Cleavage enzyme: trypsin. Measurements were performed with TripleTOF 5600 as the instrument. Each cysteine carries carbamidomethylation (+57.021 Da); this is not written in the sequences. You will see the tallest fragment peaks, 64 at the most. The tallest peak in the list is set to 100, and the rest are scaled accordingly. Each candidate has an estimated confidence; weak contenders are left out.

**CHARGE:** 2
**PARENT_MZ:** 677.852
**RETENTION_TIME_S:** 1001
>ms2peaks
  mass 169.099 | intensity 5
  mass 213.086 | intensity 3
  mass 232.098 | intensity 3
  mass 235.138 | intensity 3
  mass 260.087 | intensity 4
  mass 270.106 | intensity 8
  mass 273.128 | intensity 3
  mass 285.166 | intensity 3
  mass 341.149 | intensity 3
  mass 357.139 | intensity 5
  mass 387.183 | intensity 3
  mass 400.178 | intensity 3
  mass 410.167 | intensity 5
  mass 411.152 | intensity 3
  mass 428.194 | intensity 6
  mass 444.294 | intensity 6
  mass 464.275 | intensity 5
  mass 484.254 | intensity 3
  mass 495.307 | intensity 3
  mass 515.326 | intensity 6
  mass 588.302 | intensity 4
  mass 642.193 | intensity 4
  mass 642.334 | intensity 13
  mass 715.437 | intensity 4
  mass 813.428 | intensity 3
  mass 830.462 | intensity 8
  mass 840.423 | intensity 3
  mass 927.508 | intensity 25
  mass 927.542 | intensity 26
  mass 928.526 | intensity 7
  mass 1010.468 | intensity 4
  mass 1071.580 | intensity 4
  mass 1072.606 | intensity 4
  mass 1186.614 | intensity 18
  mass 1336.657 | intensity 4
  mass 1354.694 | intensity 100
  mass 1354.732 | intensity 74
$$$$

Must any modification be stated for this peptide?
No modifications to list.

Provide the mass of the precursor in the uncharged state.
1353.689 Da, where the mass equals 2 times (m/z − 1.00728).

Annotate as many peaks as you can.
169.099 → b2
260.087 → DGS internal
270.106 → PDG internal
341.149 → b4
357.139 → PDGS internal
410.167 → b5-H2O
444.294 → y4
464.275 → y9^2
515.326 → y5
642.334 → y13^2
715.437 → y7
830.462 → y8
927.542 → y9
1010.468 → b11
1071.580 → y11
1186.614 → y12
1354.694 → p

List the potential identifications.
APDGSPDTVAVIGR 99%

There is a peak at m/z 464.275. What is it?
m/z: 464.275 | Ion: y9^2 | Description: the last 9 residues (PDTVAVIGR), charge 2+